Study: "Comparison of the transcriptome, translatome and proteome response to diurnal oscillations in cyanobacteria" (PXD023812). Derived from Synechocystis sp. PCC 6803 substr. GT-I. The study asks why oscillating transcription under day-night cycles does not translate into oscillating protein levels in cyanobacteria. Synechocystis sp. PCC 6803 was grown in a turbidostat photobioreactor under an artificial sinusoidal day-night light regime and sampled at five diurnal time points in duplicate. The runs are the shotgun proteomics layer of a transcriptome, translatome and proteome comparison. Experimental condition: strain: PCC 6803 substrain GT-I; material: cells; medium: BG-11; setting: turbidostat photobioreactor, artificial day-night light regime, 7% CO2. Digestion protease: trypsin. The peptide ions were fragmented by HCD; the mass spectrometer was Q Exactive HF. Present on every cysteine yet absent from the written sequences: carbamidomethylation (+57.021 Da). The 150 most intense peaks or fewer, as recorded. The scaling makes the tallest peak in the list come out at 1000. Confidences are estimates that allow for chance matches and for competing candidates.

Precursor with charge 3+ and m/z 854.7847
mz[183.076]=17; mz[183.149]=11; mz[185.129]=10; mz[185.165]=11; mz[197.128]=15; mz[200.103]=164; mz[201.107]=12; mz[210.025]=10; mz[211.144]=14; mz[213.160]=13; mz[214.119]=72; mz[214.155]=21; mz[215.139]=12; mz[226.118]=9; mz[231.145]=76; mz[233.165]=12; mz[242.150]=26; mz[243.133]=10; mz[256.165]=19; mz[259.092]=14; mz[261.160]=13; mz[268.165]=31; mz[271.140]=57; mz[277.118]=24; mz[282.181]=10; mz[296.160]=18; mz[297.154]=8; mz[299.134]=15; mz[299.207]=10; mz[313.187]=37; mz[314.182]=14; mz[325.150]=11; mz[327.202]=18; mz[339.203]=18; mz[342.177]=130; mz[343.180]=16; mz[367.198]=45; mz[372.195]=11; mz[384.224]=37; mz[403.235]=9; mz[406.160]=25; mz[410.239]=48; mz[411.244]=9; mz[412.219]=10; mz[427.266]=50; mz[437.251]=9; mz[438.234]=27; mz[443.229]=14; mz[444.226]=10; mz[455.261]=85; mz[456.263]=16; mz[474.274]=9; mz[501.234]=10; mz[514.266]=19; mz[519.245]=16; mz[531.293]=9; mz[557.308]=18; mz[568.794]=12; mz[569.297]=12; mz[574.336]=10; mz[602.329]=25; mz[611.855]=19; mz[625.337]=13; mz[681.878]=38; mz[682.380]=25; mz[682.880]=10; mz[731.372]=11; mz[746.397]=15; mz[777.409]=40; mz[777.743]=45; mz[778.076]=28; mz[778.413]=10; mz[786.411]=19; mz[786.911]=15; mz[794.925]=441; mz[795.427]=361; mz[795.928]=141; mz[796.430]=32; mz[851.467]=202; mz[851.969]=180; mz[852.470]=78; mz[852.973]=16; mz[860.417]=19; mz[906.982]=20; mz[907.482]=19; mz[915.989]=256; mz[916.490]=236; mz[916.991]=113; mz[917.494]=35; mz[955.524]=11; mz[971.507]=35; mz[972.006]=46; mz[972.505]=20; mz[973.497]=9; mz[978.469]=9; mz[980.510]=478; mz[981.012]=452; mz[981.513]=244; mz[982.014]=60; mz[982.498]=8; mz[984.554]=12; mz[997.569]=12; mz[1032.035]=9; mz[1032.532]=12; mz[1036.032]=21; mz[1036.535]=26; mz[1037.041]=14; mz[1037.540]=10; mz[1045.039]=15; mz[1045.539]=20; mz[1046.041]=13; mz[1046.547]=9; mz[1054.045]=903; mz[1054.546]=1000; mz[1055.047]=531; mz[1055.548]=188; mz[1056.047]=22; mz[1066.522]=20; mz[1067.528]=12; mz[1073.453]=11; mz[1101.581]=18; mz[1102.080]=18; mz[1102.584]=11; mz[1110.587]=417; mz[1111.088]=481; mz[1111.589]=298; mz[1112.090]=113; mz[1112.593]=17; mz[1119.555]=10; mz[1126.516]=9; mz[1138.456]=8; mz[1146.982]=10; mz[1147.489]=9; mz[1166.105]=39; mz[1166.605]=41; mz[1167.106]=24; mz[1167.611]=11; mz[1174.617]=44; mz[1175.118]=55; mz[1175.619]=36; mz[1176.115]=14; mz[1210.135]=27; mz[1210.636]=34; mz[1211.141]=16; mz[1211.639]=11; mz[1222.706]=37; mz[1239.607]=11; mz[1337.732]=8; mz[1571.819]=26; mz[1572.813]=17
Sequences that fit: {"AQLAFQ(deam)ARRSDVLLELPQYADR as its M+1 isotope": "20%", "AQLAFQ(deam)ARRSDVLLELPQ(deam)YADR": "15%"}
The extra dalton could be deamidation or an isotope peak.
Measured neutral mass: 2561.332 Da (M+1 peak)
What each peak is (top candidate): 183.076 -> b2-NH3 | 200.103 -> b2 | 201.107 -> b2 iso1 | 296.160 -> b3-NH3 | 313.187 -> b3 | 367.198 -> b4-NH3 | 384.224 -> b4 | 514.266 -> b5-NH3 | 531.293 -> b5 | 731.372 -> b7 | 906.982 -> y15-H2O++ | 907.482 -> y15-H2O++ iso1 | 915.989 -> y15++ | 916.490 -> y15++ iso1 | 916.991 -> y15++ iso2 | 917.494 -> y15++ iso3 | 955.524 -> b17++